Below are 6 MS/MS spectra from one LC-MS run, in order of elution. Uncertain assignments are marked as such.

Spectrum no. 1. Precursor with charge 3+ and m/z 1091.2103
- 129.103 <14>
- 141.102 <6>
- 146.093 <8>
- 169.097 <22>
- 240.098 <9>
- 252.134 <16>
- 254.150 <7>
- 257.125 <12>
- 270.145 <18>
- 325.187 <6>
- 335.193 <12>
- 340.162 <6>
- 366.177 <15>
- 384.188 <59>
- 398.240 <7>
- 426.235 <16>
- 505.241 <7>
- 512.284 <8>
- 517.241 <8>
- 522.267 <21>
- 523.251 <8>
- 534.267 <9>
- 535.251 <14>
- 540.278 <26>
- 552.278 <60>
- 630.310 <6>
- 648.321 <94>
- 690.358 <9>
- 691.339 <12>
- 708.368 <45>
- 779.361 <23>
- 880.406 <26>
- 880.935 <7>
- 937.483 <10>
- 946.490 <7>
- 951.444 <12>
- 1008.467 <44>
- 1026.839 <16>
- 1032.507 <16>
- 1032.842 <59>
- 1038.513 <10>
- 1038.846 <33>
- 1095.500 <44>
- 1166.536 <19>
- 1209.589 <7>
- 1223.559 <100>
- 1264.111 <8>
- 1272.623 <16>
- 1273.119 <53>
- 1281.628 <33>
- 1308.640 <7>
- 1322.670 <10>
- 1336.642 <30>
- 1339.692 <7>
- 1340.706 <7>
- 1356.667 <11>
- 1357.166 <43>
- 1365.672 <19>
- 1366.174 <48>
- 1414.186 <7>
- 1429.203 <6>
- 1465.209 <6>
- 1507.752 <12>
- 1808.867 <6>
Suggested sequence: ATATKGVPATNPAPGKGTGSGLIGASGATMPTDTSK as its M+1 isotope - 45% or ATATKGVPATN(deam)PAPGKGTGSGLIGASGATMPTDTSK - 45%
Deamidation and a 13C precursor both add about 1 Da.
Peak annotations (first sequence):
129.103	y1-H2O
252.134	internal-PAT-H2O
254.150	internal-GVP
270.145	internal-PAT
325.187	internal-GVPA
335.193	y3
384.188	internal-PATN
512.284	b6-H2O
552.278	internal-PATNPA
630.310	y6-H2O
648.321	y6
779.361	y7
880.406	y8
951.444	y9
1008.467	y10
1095.500	y11
1166.536	y12
1223.559	y13
1336.642	y14
1808.867	y20

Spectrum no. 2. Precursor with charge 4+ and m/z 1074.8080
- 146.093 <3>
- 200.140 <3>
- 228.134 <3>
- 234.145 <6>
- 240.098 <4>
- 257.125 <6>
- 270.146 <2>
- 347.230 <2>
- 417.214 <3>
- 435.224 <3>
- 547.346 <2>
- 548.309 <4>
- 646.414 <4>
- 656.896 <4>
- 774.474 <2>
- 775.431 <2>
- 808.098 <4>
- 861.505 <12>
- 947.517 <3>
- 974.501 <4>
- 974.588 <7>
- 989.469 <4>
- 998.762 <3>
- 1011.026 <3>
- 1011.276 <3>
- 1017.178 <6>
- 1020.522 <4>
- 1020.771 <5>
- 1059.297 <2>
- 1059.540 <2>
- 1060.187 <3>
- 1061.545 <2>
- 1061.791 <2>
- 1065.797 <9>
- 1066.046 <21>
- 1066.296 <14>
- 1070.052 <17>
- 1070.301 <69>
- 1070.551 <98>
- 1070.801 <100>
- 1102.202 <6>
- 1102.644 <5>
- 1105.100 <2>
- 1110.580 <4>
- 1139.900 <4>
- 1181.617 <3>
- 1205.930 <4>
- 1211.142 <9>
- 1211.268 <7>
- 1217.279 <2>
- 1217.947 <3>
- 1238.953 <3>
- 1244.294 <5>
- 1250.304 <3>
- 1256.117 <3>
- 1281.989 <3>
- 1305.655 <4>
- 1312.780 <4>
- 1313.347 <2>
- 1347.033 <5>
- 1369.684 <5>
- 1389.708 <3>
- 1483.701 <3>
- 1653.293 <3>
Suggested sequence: C(cam)RRLSSFIVKENEQQPDHTNRGTTEPLQISQVSLISK - 90%
Peak annotations:
200.140	internal-QV-CO
228.134	internal-QV
234.145	y2
257.125	internal-QQ
347.230	y3
435.224	internal-LSSF
547.346	y5
646.414	y6
656.896	y12^2
774.474	y7
861.505	y8
974.588	y9
1017.178	y27^3
1070.301	precursor-H2O^4
1070.551	precursor-NH3^4
1070.801	precursor-NH3^4 iso1
1102.644	y10
1105.100	y20^2
1211.142	y22^2
1312.780	y12

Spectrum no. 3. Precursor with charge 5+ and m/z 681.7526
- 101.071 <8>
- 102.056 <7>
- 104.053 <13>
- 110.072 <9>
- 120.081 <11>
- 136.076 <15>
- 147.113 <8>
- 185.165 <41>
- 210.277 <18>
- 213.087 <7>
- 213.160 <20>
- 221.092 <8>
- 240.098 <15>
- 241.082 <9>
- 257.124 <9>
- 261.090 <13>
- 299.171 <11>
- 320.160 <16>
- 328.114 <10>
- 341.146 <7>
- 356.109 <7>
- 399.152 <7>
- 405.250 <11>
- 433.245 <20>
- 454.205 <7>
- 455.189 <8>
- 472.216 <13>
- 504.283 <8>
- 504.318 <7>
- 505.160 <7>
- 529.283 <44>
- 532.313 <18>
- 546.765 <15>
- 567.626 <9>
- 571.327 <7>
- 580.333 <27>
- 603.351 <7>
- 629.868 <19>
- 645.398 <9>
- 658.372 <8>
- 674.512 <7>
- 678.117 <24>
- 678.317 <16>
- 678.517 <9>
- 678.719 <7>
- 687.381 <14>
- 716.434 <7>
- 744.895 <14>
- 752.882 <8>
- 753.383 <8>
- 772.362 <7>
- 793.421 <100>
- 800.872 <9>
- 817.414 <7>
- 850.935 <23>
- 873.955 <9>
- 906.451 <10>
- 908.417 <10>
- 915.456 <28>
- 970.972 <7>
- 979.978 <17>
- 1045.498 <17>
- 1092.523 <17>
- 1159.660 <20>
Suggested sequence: (carb)-ENGKIVGYVLAKMEEDPDDVPHGHITSLAVK - 90%
Peak annotations:
102.056	immonium E
104.053	immonium M
110.072	immonium H
136.076	immonium Y
147.113	y1
185.165	internal-IV-CO
213.087	internal-DP
213.160	internal-IV
221.092	internal-GY
261.090	internal-ME
320.160	internal-VGY
328.114	internal-DPD
433.245	internal-IVGY
454.205	b4-H2O
455.189	b4-NH3
472.216	b4
505.160	internal-MEED
529.283	y15^3
567.626	y16^3
571.327	y11-H2O^2
580.333	y11^2
629.868	y12^2
658.372	b12^2
687.381	y13^2
744.895	y14^2
793.421	y15^2
850.935	y16^2
906.451	y17-H2O^2
915.456	y17^2
970.972	y18-H2O^2
979.978	y18^2
1045.498	y19^2
1159.660	y11

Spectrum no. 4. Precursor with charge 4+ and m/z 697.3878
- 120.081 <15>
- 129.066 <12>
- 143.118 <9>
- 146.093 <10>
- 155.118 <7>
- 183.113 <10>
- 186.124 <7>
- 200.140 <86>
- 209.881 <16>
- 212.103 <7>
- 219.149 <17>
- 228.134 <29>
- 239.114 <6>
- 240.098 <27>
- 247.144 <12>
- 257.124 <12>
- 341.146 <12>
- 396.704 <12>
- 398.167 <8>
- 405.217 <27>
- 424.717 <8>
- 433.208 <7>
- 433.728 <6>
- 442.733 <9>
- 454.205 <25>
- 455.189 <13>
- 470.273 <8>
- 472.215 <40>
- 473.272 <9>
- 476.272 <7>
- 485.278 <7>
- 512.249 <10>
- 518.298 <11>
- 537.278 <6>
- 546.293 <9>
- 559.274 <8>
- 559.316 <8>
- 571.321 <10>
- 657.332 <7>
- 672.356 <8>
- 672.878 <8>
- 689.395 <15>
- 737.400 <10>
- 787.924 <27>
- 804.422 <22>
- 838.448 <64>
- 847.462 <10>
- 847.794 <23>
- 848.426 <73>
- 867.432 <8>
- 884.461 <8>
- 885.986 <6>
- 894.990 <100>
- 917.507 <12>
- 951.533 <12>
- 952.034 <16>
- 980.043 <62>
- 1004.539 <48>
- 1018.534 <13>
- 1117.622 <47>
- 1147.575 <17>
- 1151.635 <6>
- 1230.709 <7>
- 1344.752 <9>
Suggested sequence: (ac)-NMGKNLKGILTTENILSIDNSVNKK - 98%
Peak annotations:
129.066	a1
186.124	internal-GK
200.140	internal-NL-CO
228.134	internal-NL
559.316	y10^2
672.878	y12^2
689.395	y6
737.400	y13^2
787.924	y14^2
804.422	y7
838.448	y15^2
885.986	y16-H2O^2
894.990	y16^2
917.507	y8
951.533	y17^2
952.034	y17^2 iso1
980.043	y18^2
1004.539	y9
1117.622	y10
1230.709	y11
1344.752	y12

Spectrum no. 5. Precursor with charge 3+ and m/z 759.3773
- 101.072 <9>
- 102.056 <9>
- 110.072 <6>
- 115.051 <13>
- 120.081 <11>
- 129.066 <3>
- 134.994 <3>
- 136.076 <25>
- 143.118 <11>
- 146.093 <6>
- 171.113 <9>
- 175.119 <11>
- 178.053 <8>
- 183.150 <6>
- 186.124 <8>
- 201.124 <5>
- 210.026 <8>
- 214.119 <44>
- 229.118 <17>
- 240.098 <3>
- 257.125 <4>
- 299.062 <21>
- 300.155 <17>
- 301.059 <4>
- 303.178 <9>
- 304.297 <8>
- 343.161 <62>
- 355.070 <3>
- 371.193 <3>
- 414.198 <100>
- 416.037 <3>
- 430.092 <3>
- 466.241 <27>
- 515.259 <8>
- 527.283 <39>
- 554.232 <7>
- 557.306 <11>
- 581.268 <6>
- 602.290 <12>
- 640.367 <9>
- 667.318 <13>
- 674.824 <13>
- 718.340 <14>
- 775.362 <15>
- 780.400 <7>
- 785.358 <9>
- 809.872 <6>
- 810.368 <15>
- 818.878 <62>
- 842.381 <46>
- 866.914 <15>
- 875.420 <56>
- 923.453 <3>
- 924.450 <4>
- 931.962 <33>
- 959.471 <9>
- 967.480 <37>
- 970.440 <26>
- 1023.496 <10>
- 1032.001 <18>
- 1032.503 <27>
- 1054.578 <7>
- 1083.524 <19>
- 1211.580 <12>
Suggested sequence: (carb)-AVEALISNSHQLQGGFDGYAR - 99%
Peak annotations:
101.072	immonium Q
102.056	immonium E
110.072	immonium H
115.051	b1
120.081	immonium F
136.076	immonium Y
175.119	y1
186.124	a2
201.124	internal-IS
214.119	b2
229.118	internal-VE
300.155	internal-VEA
343.161	b3
414.198	b4
466.241	y4
527.283	b5
581.268	y5
640.367	b6
674.824	y12^2
718.340	y13^2
775.362	y14^2
785.358	y7
809.872	y15-H2O^2
810.368	y15-NH3^2
818.878	y15^2
842.381	y8
866.914	y16-NH3^2
875.420	y16^2
923.453	y17-NH3^2
931.962	y17^2
967.480	y18^2
970.440	y9
1023.496	y19-NH3^2
1032.001	y19^2
1032.503	y19^2 iso1
1083.524	y10
1211.580	y11

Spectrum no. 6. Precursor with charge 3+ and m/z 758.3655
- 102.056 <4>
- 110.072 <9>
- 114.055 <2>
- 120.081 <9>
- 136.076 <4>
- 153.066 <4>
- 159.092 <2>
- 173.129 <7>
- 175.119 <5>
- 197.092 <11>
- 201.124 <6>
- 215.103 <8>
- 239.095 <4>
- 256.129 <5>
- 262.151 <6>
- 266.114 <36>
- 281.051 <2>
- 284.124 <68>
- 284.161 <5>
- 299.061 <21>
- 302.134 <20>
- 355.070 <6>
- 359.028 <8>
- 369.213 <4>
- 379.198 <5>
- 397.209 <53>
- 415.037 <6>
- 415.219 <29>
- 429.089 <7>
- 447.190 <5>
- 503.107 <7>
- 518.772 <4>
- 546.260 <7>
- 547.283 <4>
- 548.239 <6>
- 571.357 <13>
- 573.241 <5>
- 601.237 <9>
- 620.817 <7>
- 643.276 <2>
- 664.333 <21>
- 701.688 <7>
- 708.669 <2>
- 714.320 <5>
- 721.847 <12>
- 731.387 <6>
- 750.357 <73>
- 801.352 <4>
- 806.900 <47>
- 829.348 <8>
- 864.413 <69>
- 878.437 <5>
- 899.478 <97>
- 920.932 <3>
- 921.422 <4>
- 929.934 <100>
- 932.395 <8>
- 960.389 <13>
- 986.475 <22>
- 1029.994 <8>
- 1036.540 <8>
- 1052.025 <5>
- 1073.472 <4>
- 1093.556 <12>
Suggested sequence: (ac)-ATSLMDIGDSFGHPAC(cam)PLVSR - 99%
Peak annotations:
110.072	immonium H
114.055	b1
120.081	immonium F
173.129	internal-SL-CO
175.119	y1
197.092	b2-H2O
201.124	internal-SL
215.103	b2
262.151	y2
284.124	b3-H2O
302.134	b3
397.209	b4-H2O
415.219	b4
447.190	internal-SLMD
518.772	y9^2
546.260	b5
547.283	y10^2
571.357	y5
620.817	y11^2
643.276	b6-H2O
664.333	y12^2
721.847	y13^2
731.387	y6
750.357	y14^2
806.900	y15^2
864.413	y16^2
899.478	y8
920.932	y17-H2O^2
921.422	y17-NH3^2
929.934	y17^2
986.475	y18^2
1029.994	y19^2
1036.540	y9
1093.556	y10

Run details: Species: Homo sapiens. Sample details: strain: U2OS; material: cells; method: Q Exactive HF; fraction: F5. Fragmentation used: HCD.